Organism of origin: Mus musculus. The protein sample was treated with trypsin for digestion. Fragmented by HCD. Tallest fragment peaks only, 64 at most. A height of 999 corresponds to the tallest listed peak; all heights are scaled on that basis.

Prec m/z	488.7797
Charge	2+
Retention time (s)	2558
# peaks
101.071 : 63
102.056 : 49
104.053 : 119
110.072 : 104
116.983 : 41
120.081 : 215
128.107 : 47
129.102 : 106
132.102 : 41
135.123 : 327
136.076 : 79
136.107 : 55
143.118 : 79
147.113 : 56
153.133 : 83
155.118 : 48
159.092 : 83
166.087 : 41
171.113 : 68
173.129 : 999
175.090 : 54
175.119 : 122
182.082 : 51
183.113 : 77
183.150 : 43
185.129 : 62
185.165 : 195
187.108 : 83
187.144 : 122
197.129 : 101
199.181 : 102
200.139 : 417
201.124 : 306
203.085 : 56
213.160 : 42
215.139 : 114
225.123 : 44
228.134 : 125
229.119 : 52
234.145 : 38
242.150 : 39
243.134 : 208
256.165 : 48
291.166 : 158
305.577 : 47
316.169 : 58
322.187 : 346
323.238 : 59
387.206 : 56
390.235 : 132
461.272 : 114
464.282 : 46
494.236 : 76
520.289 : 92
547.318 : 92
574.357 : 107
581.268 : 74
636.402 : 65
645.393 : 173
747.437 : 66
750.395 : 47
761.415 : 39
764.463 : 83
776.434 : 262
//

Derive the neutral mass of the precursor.
Mass (neutral) 975.545 Da, computed as (m/z − 1.00728) × 2.

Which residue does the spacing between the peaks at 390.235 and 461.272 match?
The match is alanine (A): gap 71.037, residue mass 71.037.

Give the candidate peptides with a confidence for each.
1) SIMALAVGSK 0.99

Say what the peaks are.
{"147.113": "y1", "234.145": "y2", "291.166": "y3", "390.235": "y4", "461.272": "y5", "574.357": "y6", "645.393": "y7", "776.434": "y8", "201.124": "b2", "129.102": "y1-H2O", "183.113": "b2-H2O", "173.129": "a2", "228.134": "AVG internal", "256.165": "ALA internal", "316.169": "IMA internal", "387.206": "MALA internal", "104.053": "M immonium"}

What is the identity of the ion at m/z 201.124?
m/z 201.124 is due to b2, that is, the first 2 residues (SI), charge 1+.